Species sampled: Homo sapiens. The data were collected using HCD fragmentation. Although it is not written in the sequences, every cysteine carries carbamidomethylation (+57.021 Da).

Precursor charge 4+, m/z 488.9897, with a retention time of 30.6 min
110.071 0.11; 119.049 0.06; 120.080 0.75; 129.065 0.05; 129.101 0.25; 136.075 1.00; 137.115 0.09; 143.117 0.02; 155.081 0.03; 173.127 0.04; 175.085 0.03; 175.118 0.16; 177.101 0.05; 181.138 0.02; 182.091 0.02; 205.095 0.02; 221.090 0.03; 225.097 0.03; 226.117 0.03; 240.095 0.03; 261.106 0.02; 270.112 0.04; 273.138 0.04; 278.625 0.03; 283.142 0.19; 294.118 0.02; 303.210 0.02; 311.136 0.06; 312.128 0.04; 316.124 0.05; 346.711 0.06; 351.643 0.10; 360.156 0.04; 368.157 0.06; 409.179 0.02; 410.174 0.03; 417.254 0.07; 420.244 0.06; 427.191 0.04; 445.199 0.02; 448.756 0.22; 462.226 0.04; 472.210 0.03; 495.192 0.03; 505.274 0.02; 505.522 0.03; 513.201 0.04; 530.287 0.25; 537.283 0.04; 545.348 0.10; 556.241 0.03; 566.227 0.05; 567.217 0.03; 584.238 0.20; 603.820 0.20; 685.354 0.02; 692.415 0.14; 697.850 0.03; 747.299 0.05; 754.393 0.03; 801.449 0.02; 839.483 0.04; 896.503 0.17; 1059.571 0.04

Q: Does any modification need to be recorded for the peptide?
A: None.

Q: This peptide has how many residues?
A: Peptide length = 16 residues.

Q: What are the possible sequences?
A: SSHSNAYFYGFFKNKR - high

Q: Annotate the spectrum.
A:
136.08  Imm-Y
120.08  Imm-F
530.29  y8++
448.76  y7++
603.82  y9++
584.24  b6
283.14  internal-YF-CO
896.50  y7
175.12  y1
692.42  y5
110.07  Imm-H
545.35  y4
417.25  y3
420.24  y6++
346.71  y5++
368.16  internal-FYG
311.14  internal-YF
177.10  internal-GF-CO
747.30  b7
566.23  b6-H2O
513.20  b5
1059.57  y8
839.48  y6
312.13  b3
567.22  b6-NH3
495.19  b5-H2O
556.24  a6
410.17  internal-HSNA
221.09  internal-YG
225.10  internal-SH
205.10  internal-GF
294.12  b3-H2O
685.35  y10++
303.21  y2

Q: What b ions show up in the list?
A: b3, b5, b6 and b7.

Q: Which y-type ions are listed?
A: y1, y2, y3, y4, y5, y6, y7, y8, y9 and y10.